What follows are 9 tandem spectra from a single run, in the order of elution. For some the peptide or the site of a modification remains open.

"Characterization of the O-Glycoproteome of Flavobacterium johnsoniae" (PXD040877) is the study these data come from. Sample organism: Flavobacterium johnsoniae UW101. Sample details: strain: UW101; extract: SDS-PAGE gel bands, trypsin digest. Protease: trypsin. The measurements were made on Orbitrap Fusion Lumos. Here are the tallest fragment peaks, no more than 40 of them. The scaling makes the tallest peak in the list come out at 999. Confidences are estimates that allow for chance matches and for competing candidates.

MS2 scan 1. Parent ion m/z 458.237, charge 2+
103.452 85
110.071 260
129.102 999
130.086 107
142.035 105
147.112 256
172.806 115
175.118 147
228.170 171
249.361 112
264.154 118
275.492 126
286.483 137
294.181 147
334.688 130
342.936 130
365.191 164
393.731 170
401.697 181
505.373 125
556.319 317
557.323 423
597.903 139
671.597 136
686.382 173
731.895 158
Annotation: nothing assigned
Candidate: unidentified

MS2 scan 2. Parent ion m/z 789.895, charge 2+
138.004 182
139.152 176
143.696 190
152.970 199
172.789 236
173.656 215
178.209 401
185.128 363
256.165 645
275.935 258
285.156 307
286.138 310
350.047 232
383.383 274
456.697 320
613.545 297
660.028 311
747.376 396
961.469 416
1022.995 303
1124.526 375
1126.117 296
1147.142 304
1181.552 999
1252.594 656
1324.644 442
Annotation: nothing assigned
Candidate: no peptide assigned

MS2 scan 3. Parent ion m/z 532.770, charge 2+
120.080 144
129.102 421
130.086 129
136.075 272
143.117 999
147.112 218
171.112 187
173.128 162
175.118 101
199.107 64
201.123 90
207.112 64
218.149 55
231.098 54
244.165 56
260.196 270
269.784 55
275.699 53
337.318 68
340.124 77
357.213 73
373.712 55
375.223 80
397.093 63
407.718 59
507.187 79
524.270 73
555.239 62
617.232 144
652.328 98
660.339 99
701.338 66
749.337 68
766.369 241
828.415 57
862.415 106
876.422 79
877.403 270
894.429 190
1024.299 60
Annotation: 129.102 is y1-H2O+, 130.086 is y1-NH3+, 136.075 is Y immonium, 143.117 is a2+, 147.112 is y1+, 171.112 is b2+, 260.196 is y2+, 357.213 is y3-H2O+, 375.223 is y3+, 652.328 is y5+, 766.369 is y6+, 876.422 is y7-H2O+, 877.403 is y7-NH3+, 894.429 is y7+
Candidate: GIQNNYDLK - almost certain
Cleavages seen: 6 of 8
Stretches of unproven order: G1-I2, N5-Y6

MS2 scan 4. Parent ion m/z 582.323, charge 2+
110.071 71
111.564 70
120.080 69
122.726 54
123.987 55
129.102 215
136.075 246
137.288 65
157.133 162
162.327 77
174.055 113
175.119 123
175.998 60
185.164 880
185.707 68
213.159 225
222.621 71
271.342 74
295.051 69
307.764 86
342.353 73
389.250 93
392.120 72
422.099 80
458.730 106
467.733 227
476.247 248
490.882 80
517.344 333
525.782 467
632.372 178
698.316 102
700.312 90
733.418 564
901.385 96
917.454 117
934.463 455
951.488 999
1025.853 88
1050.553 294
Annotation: nothing assigned
Candidate: unknown

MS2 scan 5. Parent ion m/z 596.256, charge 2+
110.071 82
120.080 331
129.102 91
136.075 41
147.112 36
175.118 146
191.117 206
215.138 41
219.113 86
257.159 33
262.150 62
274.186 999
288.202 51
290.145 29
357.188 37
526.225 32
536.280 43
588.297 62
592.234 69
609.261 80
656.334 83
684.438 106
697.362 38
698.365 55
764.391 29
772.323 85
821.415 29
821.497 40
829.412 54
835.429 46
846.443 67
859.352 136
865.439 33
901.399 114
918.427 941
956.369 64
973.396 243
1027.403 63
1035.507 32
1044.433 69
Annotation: nothing assigned
Candidate: unidentified

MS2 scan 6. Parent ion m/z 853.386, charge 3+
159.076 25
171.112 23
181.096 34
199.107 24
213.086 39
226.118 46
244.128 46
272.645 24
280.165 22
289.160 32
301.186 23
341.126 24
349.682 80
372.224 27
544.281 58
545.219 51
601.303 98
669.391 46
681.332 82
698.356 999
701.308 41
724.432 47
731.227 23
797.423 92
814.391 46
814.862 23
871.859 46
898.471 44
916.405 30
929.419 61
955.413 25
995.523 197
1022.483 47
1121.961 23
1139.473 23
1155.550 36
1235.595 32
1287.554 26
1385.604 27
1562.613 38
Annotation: nothing assigned
Candidate: unidentified

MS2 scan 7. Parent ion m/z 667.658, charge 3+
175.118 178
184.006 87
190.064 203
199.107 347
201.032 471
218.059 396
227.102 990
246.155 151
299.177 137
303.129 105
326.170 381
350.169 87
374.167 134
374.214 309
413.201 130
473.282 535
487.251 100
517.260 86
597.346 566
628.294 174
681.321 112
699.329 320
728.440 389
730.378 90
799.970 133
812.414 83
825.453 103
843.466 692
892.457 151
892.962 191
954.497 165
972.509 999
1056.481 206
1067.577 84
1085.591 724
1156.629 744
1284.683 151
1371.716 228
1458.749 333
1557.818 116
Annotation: nothing assigned
Candidate: unknown

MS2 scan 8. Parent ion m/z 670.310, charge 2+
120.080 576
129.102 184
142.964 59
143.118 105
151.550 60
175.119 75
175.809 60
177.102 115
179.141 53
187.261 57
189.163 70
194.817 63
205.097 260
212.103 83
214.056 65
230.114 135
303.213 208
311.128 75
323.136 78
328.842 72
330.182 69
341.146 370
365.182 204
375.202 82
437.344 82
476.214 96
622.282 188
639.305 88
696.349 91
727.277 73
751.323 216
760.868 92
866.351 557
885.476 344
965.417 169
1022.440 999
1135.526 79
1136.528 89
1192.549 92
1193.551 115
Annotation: nothing assigned
Candidate: no confident match

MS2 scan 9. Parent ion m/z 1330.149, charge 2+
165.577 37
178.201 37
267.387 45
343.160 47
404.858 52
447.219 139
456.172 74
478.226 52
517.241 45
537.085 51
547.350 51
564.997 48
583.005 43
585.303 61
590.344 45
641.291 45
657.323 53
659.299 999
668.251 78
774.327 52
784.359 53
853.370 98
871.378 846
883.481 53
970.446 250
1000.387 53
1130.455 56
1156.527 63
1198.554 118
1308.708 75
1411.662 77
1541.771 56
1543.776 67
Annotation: nothing assigned
Candidate: unidentified